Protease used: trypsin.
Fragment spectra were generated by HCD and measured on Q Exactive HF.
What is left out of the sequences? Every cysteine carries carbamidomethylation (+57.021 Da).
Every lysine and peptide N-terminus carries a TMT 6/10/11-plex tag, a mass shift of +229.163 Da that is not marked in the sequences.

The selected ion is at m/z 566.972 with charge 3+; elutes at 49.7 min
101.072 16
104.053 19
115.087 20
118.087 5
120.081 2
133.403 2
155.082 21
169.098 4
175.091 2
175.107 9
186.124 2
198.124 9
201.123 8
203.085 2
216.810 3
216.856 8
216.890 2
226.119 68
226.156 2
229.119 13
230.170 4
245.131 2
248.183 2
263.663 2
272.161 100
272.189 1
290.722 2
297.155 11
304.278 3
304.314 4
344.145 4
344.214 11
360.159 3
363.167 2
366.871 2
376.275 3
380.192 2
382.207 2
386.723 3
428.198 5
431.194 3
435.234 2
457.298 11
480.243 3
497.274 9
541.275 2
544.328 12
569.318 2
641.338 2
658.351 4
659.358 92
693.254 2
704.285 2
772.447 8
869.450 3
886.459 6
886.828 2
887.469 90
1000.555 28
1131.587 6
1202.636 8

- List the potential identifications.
  - NLSDIDLMAPQPGV | 0.99

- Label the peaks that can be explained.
  101.07 (Imm-Q), 104.05 (Imm-M), 118.09 (y1), 155.08 (internal-PG), 169.10 (internal-AP), 175.09 (internal-MA-CO), 175.11 (y2), 198.12 (internal-PQ-CO), 201.12 (internal-LS), 203.09 (internal-MA), 226.12 (internal-PQ), 229.12 (internal-DI), 230.17 (cleaved tag), 245.13 (internal-LM), 272.16 (y3), 297.16 (internal-APQ), 344.15 (internal-DID), 344.21 (b1), 360.16 (internal-DLM), 380.19 (internal-PQPG), 382.21 (y4-H2O), 428.20 (internal-MAPQ), 431.19 (internal-DLMA), 457.30 (b2), 480.24 (y5-NH3), 497.27 (y5), 544.33 (b3), 659.36 (b4), 772.45 (b5), 869.45 (b6-H2O), 887.47 (b6), 1000.56 (b7), 1131.59 (b8), 1202.64 (b9)

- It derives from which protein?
  RCG43475 (Tomm6, A6JII8), residues 61 to 74.

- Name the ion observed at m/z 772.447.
  Ion b5 is the peak at m/z 772.447: the first 5 residues (NLSDI), charge 1+.